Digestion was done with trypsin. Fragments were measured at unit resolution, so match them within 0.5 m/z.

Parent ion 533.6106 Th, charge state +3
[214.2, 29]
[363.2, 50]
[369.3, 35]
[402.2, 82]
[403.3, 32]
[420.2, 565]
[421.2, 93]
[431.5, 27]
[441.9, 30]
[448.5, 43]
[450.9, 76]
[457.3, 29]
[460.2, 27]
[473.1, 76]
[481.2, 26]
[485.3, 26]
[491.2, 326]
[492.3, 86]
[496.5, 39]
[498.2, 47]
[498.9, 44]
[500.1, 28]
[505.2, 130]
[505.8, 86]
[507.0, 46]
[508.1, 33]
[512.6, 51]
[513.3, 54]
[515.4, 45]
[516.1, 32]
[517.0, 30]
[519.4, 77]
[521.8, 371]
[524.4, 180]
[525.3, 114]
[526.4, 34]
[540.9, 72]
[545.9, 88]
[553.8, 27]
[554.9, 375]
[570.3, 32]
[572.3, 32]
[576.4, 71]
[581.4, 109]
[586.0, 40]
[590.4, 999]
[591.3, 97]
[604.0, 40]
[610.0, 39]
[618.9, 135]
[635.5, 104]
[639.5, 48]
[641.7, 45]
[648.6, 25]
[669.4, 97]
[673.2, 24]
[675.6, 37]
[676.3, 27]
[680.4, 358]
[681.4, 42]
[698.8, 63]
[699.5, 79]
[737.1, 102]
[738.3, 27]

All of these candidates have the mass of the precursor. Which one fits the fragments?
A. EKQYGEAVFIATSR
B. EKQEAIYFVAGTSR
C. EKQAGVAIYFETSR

Answer: B

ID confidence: high
Labelled peaks: 363.2: y3 | 402.2: y4-H2O | 420.2: y4 | 421.2: y4 isotope | 491.2: y5 | 492.3: y5 isotope | 505.2: b8²⁺ | 515.4: b4 | 545.9: b9-H2O²⁺ | 554.9: b9²⁺ | 581.4: b10-H2O²⁺ | 590.4: y6 or b10²⁺ | 618.9: b11²⁺ | 669.4: b12²⁺ | 699.5: b6